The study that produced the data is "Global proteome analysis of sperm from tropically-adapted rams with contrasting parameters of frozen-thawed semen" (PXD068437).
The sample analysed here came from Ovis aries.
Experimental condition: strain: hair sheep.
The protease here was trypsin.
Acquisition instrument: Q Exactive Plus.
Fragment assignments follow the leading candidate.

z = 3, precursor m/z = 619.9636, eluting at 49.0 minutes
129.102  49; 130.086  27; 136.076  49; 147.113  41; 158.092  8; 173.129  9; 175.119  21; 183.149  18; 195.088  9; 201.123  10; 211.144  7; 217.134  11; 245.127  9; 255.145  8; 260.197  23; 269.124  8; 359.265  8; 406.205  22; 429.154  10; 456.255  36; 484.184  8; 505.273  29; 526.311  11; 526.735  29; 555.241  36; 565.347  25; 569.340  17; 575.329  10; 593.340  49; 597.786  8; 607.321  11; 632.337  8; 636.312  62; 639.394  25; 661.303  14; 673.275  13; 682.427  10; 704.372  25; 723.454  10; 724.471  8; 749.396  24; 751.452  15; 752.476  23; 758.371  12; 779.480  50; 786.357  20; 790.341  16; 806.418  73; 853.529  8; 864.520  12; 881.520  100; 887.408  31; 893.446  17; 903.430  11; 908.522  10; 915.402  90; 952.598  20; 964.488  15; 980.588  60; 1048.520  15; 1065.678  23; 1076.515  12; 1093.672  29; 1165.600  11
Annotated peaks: 175.12 (y_1), 406.21 (y_4), 505.27 (y_5), 636.31 (y_6), 749.40 (y_7), 806.42 (y_8), 429.15 (b_3), 673.28 (b_5), 786.36 (b_6), 915.40 (b_7), 526.74 (b_8^2), 555.24 (b_9^2), 158.09 (y_1-NH3), 245.13 (y_2-NH3), 887.41 (a_7)
ID: C[Pyro-carbamidomethyl]ERPFLEHGIMVSGSR 70%
Measured neutral mass: 1856.869 Da